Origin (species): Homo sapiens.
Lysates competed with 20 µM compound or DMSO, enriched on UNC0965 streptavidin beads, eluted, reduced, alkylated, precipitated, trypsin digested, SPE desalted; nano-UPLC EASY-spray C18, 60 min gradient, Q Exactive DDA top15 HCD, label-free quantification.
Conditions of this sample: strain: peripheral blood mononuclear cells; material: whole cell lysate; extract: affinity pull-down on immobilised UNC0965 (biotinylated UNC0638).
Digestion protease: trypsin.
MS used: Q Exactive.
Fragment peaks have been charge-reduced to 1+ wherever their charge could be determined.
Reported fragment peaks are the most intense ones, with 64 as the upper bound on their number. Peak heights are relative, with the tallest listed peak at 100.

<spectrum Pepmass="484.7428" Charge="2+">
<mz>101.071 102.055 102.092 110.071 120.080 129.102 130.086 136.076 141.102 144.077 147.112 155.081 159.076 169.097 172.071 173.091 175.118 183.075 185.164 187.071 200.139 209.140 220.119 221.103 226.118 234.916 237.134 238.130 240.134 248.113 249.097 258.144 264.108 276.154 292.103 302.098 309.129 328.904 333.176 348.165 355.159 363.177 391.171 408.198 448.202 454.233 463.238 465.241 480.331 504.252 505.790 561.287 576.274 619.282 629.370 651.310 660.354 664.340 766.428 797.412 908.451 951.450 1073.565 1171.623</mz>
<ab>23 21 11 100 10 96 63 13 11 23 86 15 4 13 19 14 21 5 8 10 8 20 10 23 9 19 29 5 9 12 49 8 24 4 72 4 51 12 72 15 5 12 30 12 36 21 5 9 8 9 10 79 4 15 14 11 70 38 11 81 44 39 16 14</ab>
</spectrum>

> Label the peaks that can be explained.
y1 +K (147.11), y2 +E (276.15), y3 +G (333.18), y4 +D (448.20), y5 +I (561.29), y6 +V (660.35), y7 +H (797.41), b1 +(+43.01)-Q (172.07), b2 +H (309.13), b3 +V (408.20), y1-H2O (129.10), y1-NH3 (130.09), y2-H2O (258.14), b2-NH3 (292.10), b3-NH3 (391.17), b4-NH3 (504.25), b5-NH3 (619.28), a1 (144.08), internal GE-CO (159.08), internal GE (187.07), internal HV-CO (209.14), internal HV (237.13), internal DGE (302.10), internal HVID (465.24), immonium Q (101.07), immonium E (102.06), immonium H (110.07)

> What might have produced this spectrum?
(+43.01)-QHVIDGEK (prob. 85%)

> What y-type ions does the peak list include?
y1, y2, y3, y4, y5, y6 and y7.

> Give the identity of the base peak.
The annotation at m/z 110.071 is immonium H, which stands for the immonium ion of histidine.

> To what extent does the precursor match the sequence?
Theoretical m/z 484.7434; mass error -1.3 ppm.

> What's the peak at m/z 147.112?
At m/z 147.112 the ion is y1, which denotes the last residue (K), charge 1+.